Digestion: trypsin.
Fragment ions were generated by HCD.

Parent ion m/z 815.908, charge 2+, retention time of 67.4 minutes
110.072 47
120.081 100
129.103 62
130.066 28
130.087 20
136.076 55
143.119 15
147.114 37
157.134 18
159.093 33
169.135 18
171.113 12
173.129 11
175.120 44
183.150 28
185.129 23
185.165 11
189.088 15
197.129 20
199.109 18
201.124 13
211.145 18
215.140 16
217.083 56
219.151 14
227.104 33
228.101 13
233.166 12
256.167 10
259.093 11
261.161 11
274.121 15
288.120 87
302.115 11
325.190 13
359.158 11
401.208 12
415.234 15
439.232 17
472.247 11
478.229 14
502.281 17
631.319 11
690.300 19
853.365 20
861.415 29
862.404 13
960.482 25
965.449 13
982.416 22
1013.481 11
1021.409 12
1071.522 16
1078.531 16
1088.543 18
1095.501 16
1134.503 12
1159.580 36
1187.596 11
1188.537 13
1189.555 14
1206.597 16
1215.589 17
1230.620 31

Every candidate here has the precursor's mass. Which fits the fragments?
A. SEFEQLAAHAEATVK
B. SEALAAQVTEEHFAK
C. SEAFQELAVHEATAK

The answer is B, SEALAAQVTEEHFAK. Looking at matched b and y ions, we get 3 for A, 12 for B and 3 for C.

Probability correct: 0.99
Interpreted peaks: 120.08 F immonium, 288.12 b3, 129.10 y1-H2O, 217.08 b2, 110.07 H immonium, 147.11 y1, 1159.58 y10, 1230.62 y11, 861.42 y7, 960.48 y8, 185.13 internal AL, 130.09 y1-NH3, 1088.54 y9, 157.13 internal AL-CO, 502.28 y4, 1071.52 y9-NH3, 189.09 a2, 201.12 y2-NH3, 401.21 b4, 472.25 b5, 259.09 internal EE, 631.32 y5, 256.17 internal ALA